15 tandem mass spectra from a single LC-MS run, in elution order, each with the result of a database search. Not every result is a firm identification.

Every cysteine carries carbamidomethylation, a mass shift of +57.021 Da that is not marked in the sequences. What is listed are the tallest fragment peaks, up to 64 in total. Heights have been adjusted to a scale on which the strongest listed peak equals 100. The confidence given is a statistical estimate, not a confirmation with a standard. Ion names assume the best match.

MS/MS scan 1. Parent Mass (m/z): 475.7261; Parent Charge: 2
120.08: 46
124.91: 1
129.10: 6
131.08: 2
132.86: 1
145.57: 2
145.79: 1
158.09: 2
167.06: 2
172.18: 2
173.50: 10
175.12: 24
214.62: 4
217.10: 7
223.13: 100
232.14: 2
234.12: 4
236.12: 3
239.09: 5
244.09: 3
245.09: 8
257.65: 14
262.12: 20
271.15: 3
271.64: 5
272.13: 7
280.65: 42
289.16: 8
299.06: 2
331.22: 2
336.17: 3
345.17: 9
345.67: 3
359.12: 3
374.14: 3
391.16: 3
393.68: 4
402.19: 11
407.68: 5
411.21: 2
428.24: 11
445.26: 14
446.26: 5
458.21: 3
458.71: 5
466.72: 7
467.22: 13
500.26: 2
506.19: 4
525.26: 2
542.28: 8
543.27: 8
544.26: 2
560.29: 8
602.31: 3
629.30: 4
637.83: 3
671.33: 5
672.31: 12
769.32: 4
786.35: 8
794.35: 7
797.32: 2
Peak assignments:
ion	m/z
y_1	175.12
y_2	331.22
y_3	445.26
y_4	560.29
y_4++	280.65
y_5++	345.17
y_6++	402.19
b_2	262.12
b_3	391.16
b_4	506.19
y_1-NH3	158.09
y_3-NH3	428.24
y_4-H2O	542.28
y_4-NH3	543.27
y_4-NH3++	272.13
y_5-H2O	671.33
y_5-NH3	672.31
y_5-H2O++	336.17
y_6-NH3	786.35
y_6-NH3++	393.68
b_2-NH3	245.09
b_3-NH3	374.14
a_2	234.12
precursor-H2O++	466.72
precursor-NH3++	467.22
int(NE)	244.09
int(NR)	271.15
int(NEN(deam))	359.12
immonium F	120.08
Hits:
* FNEN(deam)NRR | 0.99
Calculated mass: 949.4366 Da | Share of listed intensity explained: 56%

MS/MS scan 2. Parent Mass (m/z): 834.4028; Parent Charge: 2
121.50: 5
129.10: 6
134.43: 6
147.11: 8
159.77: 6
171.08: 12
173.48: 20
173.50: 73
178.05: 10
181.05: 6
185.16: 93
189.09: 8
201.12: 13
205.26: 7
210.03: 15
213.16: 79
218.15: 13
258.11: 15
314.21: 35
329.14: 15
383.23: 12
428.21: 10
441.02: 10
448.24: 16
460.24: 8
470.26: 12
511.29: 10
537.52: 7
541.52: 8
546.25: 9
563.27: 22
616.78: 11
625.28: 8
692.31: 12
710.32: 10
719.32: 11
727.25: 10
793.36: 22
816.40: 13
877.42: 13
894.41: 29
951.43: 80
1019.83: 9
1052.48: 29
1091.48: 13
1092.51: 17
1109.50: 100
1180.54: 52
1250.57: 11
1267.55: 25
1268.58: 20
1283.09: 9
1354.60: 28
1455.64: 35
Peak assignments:
ion	m/z
y_1	147.11
y_2	218.15
y_4	448.24
y_5	563.27
y_6	692.31
y_7	793.36
y_8	894.41
y_9	951.43
y_10	1052.48
y_11	1109.50
y_12	1180.54
y_13	1267.55
y_14	1354.60
y_15	1455.64
b_2	213.16
b_3	314.21
y_1-H2O	129.10
y_2-NH3	201.12
y_5-NH3	546.25
y_11-H2O	1091.48
y_13-H2O++	625.28
y_15-H2O++	719.32
b_4-H2O	383.23
b_5-H2O	470.26
a_2	185.16
int(TS-H2O)	171.08
int(TS)	189.09
Hits:
* IVTSSAGTGTTEDTEAK | 0.99
Calculated mass: 1666.7897 Da | Share of listed intensity explained: 69%

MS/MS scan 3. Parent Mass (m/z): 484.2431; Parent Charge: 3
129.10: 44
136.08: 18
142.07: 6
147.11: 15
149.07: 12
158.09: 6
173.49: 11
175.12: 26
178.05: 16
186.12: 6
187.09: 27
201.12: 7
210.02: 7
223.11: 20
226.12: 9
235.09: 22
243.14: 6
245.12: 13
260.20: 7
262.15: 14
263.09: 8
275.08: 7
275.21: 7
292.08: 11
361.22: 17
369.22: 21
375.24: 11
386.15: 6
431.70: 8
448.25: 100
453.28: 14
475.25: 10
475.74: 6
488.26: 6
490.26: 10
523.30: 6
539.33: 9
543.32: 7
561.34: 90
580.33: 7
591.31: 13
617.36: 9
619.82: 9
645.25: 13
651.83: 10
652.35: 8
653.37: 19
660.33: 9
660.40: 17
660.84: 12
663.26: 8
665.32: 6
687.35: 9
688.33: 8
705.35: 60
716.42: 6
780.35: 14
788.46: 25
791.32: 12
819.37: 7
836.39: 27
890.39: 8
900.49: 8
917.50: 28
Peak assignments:
ion	m/z
y_1	175.12
y_2	262.15
y_3	361.22
y_4	448.25
y_5	561.34
y_6	660.40
y_7	788.46
y_8	917.50
y_9++	523.30
y_10++	580.33
b_2	292.08
b_5	663.26
b_6	791.32
b_7	890.39
y_1-NH3	158.09
y_2-NH3	245.12
y_5-H2O	543.32
y_11-NH3++	651.83
b_5-H2O	645.25
int(LS)	201.12
int(NK)	243.14
int(CN)	275.08
Hits:
* MCNKEQVLSVSR | 0.99
Calculated mass: 1449.7068 Da | Share of listed intensity explained: 44%

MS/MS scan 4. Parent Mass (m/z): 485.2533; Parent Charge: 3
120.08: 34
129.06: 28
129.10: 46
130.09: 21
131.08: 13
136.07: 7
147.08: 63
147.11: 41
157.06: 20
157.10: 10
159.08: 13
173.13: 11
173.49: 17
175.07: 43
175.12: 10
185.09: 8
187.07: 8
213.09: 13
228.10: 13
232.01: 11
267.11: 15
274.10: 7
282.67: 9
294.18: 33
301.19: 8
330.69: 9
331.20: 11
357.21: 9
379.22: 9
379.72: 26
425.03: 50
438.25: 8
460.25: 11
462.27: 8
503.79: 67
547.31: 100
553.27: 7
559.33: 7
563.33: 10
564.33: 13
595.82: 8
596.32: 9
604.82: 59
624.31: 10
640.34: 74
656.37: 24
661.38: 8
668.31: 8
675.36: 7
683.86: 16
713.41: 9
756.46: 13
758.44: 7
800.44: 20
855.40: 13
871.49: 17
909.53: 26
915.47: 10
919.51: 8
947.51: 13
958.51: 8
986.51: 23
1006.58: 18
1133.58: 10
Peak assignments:
ion	m/z
y_1	147.11
y_2	294.18
y_4	462.27
y_5	559.33
y_6	656.37
y_8	909.53
y_9	1006.58
y_9++	503.79
y_10++	547.31
y_11++	604.82
y_12++	640.34
y_13++	683.86
b_2	175.07
y_1-H2O	129.10
y_1-NH3	130.09
y_11-H2O++	595.82
b_2-H2O	157.06
b_3-H2O	228.10
a_2	147.08
int(SA-CO)	131.08
int(SP-CO)	157.10
int(SA)	159.08
int(SP)	185.09
int(AD)	187.07
int(SAD)	274.10
int(SPPR)	438.25
immonium F	120.08
y_11-H2O++ M+1	596.32
Hits:
* SSADSPPRPPPAFK | 0.99
Calculated mass: 1452.7361 Da | Share of listed intensity explained: 63%

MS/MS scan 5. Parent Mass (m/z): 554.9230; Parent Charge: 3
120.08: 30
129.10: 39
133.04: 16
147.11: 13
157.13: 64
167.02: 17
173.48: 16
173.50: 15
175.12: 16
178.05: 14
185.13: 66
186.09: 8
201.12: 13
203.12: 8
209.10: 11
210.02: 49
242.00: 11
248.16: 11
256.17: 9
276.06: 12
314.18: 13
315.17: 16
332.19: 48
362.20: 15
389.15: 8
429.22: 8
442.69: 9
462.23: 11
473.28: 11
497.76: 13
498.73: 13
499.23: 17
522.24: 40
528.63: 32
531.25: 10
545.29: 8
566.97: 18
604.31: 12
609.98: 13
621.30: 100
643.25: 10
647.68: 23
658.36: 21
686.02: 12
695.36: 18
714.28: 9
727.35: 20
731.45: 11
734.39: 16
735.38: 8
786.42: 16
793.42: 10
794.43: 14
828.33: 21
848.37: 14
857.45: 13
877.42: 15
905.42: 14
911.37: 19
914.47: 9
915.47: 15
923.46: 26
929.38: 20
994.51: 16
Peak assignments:
ion	m/z
y_1	147.11
y_2	248.16
y_3	362.20
y_4	522.24
y_5	621.30
y_6	734.39
b_6	643.25
b_7	714.28
b_8	828.33
b_9	929.38
y_1-H2O	129.10
b_9-H2O	911.37
immonium F	120.08
immonium C(cam)	133.04
Hits:
* FN(deam)AHGDANTIVCNTK | 0.95
Calculated mass: 1661.7468 Da | Share of listed intensity explained: 29%

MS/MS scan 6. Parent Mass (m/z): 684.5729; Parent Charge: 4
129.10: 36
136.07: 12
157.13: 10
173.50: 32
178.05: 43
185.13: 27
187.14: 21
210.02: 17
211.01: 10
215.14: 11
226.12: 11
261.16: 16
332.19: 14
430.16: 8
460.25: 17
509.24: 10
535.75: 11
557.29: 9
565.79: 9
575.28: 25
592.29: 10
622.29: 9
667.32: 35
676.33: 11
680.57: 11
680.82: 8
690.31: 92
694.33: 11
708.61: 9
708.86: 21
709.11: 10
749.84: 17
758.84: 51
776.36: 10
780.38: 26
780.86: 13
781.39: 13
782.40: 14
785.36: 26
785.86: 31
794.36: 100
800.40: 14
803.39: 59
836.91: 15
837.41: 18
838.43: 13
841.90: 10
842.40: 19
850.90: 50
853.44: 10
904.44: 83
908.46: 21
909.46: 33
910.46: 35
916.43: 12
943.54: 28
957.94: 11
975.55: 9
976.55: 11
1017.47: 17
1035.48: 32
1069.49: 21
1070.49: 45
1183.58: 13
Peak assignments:
ion	m/z
y_2	261.16
y_3	332.19
y_4	460.25
y_5	575.28
y_6	690.31
y_7	803.39
y_8	904.44
y_9	1035.48
b_5	557.29
b_11++	622.29
b_13++	694.33
b_14++	758.84
b_15++	794.36
b_16++	850.90
b_17++	916.43
y_1-H2O	129.10
y_9-H2O	1017.47
y_9-H2O++	509.24
b_7-NH3	782.40
b_8-NH3	853.44
b_14-H2O++	749.84
b_15-H2O++	785.36
b_15-NH3++	785.86
b_16-H2O++	841.90
b_18-H2O++	957.94
int(AL-CO)	157.13
int(AL)	185.13
int(TL-CO)	187.14
int(TL)	215.14
int(DDQA)	430.16
b_16-H2O++ M+1	842.40
Hits:
* KVEEANKAEEN(deam)GSEALMTLDDQANK | 0.85
* KVEEAN(deam)KAEENGSEALMTLDDQANK | 0.10
Calculated mass: 2734.2603 Da | Share of listed intensity explained: 59%

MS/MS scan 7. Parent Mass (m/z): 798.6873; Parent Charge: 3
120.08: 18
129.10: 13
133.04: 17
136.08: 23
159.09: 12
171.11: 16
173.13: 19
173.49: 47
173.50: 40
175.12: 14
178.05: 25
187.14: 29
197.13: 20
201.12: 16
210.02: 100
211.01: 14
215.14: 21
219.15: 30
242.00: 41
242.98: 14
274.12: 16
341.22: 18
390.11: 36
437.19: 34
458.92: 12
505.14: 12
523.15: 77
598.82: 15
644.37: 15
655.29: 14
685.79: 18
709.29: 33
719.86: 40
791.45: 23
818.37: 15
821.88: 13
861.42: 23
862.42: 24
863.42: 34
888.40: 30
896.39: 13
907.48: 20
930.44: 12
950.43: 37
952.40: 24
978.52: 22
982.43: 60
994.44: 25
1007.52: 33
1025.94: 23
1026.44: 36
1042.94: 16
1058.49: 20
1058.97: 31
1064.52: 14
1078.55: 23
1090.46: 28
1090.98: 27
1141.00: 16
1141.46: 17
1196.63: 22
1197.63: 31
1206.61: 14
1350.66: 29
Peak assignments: no ion series assigned
Hits: no confident match

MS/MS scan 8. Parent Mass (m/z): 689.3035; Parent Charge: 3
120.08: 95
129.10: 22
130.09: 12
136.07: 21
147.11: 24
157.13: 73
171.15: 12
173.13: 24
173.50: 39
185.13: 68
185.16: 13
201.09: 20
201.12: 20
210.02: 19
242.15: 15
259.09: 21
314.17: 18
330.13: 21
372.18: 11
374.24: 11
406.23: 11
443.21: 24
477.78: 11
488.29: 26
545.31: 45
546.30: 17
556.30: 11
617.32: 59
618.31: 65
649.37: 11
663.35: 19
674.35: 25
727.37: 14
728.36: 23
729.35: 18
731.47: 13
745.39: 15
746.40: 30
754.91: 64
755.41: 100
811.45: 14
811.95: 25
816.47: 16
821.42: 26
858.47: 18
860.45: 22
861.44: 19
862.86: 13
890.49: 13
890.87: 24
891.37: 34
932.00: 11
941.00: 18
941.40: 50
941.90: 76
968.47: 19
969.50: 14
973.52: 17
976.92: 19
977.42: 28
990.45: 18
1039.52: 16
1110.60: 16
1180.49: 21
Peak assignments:
ion	m/z
y_1	147.11
y_4	488.29
y_5	545.31
y_6	674.35
y_7	821.42
y_8	968.47
y_9	1039.52
y_16++	890.87
y_17++	941.40
y_18++	976.92
b_2	185.13
y_1-H2O	129.10
y_1-NH3	130.09
a_2	157.13
immonium F	120.08
y_16++ M+1	891.37
y_17++ M+1	941.90
y_18++ M+1	977.42
Hits:
* LATGSDDNCAAFFEGPPFK with a sodium ion in place of a proton (+21.982 Da); the site is not settled | 0.90

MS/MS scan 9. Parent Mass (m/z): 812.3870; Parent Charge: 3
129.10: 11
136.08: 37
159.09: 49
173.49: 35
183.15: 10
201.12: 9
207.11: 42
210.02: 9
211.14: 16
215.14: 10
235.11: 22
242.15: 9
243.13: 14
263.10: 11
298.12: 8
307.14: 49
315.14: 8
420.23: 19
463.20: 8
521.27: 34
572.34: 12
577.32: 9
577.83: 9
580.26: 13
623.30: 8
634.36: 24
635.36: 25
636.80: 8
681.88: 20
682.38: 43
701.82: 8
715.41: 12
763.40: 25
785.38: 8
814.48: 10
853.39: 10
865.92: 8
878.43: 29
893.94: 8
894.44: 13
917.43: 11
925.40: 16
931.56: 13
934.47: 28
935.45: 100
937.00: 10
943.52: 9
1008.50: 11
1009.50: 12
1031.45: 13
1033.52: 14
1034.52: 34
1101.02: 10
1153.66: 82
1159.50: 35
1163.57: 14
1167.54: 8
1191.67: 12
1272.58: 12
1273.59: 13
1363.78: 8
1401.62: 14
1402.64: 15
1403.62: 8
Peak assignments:
ion	m/z
y_2	307.14
y_3	420.23
y_4	521.27
y_5	634.36
y_6	763.40
y_7	878.43
y_8	935.45
y_9	1034.52
y_10	1163.57
y_15++	894.44
y_18++	1101.02
b_2	235.11
b_6	785.38
b_8	1031.45
b_9	1159.50
b_9++	580.26
b_10	1272.58
b_10++	636.80
b_11	1401.62
y_1-H2O	129.10
y_8-H2O	917.43
a_2	207.11
int(LT)	215.14
int(QL)	242.15
int(LE)	243.13
int(WQ)	315.14
immonium Y	136.08
immonium W	159.09
b_10 M+1	1273.59
Hits:
* AYWQVHMDQLEVGN(deam)ELTLCK | 0.99
Calculated mass: 2434.1297 Da | Share of listed intensity explained: 56%

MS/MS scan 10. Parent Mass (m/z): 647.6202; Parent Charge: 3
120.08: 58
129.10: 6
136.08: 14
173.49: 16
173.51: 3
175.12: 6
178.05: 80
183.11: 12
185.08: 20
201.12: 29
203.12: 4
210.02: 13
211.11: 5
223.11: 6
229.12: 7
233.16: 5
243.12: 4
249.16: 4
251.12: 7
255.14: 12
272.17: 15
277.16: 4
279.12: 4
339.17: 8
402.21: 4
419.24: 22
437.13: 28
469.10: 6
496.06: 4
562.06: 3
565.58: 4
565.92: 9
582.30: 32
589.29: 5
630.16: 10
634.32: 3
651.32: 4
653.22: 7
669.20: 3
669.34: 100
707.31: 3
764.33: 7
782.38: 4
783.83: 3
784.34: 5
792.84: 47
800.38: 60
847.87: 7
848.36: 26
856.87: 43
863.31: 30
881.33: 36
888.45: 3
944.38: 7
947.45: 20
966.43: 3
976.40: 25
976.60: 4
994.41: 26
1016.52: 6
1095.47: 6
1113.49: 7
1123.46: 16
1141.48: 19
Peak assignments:
ion	m/z
y_1	175.12
y_2	272.17
y_3	419.24
y_4	582.30
y_5	669.34
y_6	800.38
y_7	947.45
y_11++	707.31
y_12++	764.33
y_13++	792.84
y_14++	856.87
b_2	229.12
b_8	881.33
b_9	994.41
b_10	1141.48
y_2-NH3	255.14
y_3-NH3	402.21
y_5-H2O	651.32
y_13-H2O++	783.83
y_14-H2O++	847.87
y_14-NH3++	848.36
b_2-H2O	211.11
b_3-H2O	339.17
b_8-H2O	863.31
b_9-H2O	976.40
b_10-H2O	1123.46
a_2	201.12
a_10	1113.49
int(FM-CO)	251.12
int(FM)	279.12
immonium F	120.08
immonium Y	136.08
y_13-H2O++ M+1	784.34
Hits:
* EVQGNESDLFMSYFPR with a sodium ion in place of a proton (+21.982 Da) (unlocalised) | 0.90

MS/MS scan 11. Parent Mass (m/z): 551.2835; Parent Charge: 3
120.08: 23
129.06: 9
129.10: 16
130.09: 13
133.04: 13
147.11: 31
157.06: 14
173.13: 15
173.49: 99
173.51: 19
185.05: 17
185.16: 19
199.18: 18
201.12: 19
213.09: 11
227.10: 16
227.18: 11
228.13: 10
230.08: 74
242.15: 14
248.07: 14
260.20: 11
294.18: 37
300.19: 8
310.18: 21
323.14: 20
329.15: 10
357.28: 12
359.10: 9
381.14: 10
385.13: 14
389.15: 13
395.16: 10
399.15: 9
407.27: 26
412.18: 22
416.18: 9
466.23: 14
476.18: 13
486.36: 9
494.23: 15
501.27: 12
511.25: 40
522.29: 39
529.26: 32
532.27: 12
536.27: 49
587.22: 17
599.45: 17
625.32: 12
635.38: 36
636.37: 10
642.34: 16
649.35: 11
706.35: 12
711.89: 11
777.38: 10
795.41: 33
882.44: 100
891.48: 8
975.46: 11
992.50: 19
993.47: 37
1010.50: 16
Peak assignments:
ion	m/z
y_1	147.11
y_2	294.18
y_3	407.27
y_4	522.29
y_5	635.38
y_6	795.41
y_7	882.44
y_8	1010.50
y_12++	711.89
b_2	230.08
b_3	329.15
b_4	416.18
b_5	529.26
b_6	642.34
y_1-H2O	129.10
y_1-NH3	130.09
y_8-H2O	992.50
y_8-NH3	993.47
b_4-NH3	399.15
b_5-H2O	511.25
b_6-NH3	625.32
a_5	501.27
int(SL-CO)	173.13
int(LL-CO)	199.18
int(SL)	201.12
int(LL)	227.18
int(LQ)	242.15
int(SC)	248.07
int(VSL)	300.19
int(CID)	389.15
int(SCID)	476.18
immonium F	120.08
immonium C(cam)	133.04
Hits:
* NN(deam)VSLLQSCIDLFK | 0.65
* N(deam)NVSLLQSCIDLFK | 0.30

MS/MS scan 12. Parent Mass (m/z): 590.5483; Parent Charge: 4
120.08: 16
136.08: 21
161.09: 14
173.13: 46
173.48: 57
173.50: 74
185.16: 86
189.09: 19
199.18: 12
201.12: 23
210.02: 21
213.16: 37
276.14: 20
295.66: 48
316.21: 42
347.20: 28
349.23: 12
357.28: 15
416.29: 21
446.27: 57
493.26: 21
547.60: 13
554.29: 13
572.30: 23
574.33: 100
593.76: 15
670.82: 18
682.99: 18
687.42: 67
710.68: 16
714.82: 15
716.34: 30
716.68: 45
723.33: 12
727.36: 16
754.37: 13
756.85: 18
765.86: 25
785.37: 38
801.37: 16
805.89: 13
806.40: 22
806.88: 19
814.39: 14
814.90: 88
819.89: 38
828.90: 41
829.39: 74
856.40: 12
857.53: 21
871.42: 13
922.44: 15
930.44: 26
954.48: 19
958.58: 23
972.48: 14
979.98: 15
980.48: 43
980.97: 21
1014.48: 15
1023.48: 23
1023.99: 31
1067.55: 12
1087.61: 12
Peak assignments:
ion	m/z
y_5	493.26
y_6++	295.66
y_13++	670.82
y_14++	727.36
y_17++	930.44
y_18++	979.98
y_19++	1023.48
b_2	213.16
y_6-H2O	572.30
y_19-H2O++	1014.48
a_2	185.16
immonium Y	136.08
y_19++ M+1	1023.99
Hits:
* VLTSVDQYLELVGNSLPGTTSK with a calcium ion in place of two protons (+37.947 Da) (unlocalised) | 0.40
* anything else | 0.60

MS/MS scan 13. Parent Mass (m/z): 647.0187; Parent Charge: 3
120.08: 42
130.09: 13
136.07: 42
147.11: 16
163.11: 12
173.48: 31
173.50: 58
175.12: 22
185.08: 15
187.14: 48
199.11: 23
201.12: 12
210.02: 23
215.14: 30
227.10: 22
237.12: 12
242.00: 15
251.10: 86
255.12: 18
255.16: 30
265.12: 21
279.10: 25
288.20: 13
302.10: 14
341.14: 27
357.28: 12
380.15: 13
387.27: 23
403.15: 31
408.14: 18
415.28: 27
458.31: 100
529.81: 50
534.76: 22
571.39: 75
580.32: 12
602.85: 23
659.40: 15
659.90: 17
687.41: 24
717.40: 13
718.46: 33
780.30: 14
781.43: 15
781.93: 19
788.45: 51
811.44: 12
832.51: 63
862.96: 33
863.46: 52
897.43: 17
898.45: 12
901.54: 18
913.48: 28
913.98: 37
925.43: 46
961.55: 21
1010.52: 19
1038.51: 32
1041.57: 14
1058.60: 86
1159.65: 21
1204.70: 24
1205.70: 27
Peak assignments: no ion series assigned
Hits: unassigned

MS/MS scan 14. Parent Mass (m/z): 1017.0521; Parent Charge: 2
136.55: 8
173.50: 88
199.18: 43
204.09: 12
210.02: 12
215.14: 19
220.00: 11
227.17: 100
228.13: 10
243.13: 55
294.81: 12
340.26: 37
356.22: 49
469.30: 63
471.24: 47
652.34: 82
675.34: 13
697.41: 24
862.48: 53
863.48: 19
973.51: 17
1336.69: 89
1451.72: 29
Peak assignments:
ion	m/z
y_6	652.34
y_8	862.48
y_12	1336.69
y_13	1451.72
b_2	227.17
b_3	340.26
b_4	469.30
b_6	697.41
y_9-H2O	973.51
a_2	199.18
int(LE-CO)	215.14
int(LN)	228.13
int(LE)	243.13
int(ILE)	356.22
int(LELD)	471.24
Hits:
* LILELDPTFEPIPTHLNA | 0.90
Calculated mass: 2032.0881 Da | Share of listed intensity explained: 80%

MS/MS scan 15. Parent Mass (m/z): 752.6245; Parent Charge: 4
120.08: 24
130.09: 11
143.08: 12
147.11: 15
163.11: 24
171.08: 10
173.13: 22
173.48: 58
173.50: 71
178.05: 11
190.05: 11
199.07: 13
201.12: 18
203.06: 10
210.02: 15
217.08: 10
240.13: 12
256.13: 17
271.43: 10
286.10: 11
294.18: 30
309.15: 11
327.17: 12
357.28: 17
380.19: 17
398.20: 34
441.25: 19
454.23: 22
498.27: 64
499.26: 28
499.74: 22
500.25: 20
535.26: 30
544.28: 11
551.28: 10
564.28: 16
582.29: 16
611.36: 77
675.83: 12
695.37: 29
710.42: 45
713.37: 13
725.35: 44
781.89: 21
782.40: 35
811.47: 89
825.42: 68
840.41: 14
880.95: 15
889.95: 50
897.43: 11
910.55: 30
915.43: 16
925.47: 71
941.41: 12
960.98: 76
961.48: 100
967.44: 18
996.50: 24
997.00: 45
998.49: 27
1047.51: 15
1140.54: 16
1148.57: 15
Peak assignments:
ion	m/z
y_1	147.11
y_2	294.18
y_3	441.25
y_4	498.27
y_5	611.36
y_6	710.42
y_7	811.47
y_8	910.55
y_12++	675.83
y_13++	725.35
y_15++	825.42
y_16++	889.95
y_17++	925.47
y_18++	960.98
y_19++	996.50
b_3	256.13
b_4	327.17
b_5	398.20
b_6	499.26
b_8	713.37
b_10	915.43
y_1-NH3	130.09
y_16-H2O++	880.95
b_4-H2O	309.15
b_5-H2O	380.19
b_7-H2O	582.29
b_8-H2O	695.37
b_9-H2O	782.40
b_10-H2O	897.43
b_11-H2O	998.49
b_13-H2O	1140.54
int(AA)	143.08
int(LS-CO)	173.13
int(DT-H2O)	199.07
int(LS)	201.12
int(DT)	217.08
int(PAA)	240.13
immonium F	120.08
y_18++ M+1	961.48
y_19++ M+1	997.00
Hits:
* TGPAATTLSDTAAAESLVDSSEVTVIGFFK + a sodium ion in place of a proton (+21.982 Da) (site open) | 0.90

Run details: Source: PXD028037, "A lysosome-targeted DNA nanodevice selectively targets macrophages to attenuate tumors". The sample originates from Mus musculus. The enzyme used for digestion was trypsin. Note that the data were acquired on Orbitrap Fusion Lumos with HCD fragmentation.